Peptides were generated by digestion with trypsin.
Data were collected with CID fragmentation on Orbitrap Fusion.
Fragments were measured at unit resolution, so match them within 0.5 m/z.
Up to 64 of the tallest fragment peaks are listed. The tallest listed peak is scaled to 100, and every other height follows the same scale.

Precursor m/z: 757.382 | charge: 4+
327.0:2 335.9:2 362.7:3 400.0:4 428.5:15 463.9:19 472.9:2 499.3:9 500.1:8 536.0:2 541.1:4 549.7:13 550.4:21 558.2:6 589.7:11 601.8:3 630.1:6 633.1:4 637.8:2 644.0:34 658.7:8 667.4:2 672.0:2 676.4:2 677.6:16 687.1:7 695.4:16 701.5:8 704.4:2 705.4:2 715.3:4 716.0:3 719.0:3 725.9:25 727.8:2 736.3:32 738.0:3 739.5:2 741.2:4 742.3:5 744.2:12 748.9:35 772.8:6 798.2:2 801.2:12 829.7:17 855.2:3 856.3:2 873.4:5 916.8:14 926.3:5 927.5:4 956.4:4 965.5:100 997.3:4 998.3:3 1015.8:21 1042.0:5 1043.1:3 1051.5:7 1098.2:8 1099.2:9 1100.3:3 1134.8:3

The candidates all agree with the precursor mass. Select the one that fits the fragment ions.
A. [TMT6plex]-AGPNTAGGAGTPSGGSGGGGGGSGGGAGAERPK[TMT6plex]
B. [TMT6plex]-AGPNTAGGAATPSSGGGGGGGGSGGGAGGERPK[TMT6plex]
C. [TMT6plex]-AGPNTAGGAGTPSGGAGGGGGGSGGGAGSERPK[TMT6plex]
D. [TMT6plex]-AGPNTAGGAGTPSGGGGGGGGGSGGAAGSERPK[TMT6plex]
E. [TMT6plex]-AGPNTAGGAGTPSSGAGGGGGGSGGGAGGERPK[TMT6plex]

Answer: B

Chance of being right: 99%
Assignments: 744.2 is y16 2+; 801.2 is y18 2+; 829.7 is y19 2+; 916.8 is y21 2+; 644.0 is y22 3+; 1015.8 is y23 2+; 677.6 is y23 3+; 701.5 is y24 3+; 463.9 is b9 2+; 499.3 is b10 2+